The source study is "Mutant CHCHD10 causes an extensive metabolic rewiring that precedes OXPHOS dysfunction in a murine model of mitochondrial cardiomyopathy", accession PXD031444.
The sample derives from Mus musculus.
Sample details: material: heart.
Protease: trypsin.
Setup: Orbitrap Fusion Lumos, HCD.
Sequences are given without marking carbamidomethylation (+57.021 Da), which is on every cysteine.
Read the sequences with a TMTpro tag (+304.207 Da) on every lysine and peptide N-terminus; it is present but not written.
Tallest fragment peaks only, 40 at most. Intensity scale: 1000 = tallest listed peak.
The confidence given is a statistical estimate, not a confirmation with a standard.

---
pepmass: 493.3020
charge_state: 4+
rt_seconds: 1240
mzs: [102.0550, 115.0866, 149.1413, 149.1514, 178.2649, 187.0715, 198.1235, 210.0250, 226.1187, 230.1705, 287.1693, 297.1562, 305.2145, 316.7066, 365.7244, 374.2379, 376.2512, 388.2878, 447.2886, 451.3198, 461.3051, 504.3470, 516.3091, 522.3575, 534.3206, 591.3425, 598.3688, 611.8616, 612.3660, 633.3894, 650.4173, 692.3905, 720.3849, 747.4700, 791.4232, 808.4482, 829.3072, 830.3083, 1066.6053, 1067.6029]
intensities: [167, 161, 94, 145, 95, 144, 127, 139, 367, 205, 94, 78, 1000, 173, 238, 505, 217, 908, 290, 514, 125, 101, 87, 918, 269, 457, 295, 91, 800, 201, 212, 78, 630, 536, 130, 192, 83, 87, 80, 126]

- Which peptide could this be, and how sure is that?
  AASGEAKPQAK
Assignment confidence: almost certain, 99%

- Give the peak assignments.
  102.0550 (immonium E) | 187.0715 (int(GE)) | 198.1235 (int(PQ-CO)) | 226.1187 (int(PQ)) | 297.1562 (int(PQA)) | 305.2145 (cleaved tag) | 365.7244 (y(4)-NH3++) | 374.2379 (y(4)++) | 376.2512 (b(1)) | 447.2886 (b(2)) | 451.3198 (y(1)) | 504.3470 (y(2)-H2O) | 516.3091 (b(3)-H2O) | 522.3575 (y(2)) | 534.3206 (b(3)) | 591.3425 (b(4)) | 612.3660 (b(7)++) | 633.3894 (y(3)-NH3) | 650.4173 (y(3)) | 692.3905 (a(5)) | 720.3849 (b(5)) | 747.4700 (y(4)) | 791.4232 (b(6))

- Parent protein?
  Histone H1.2 (H1-2, P15864), residues 111 to 121.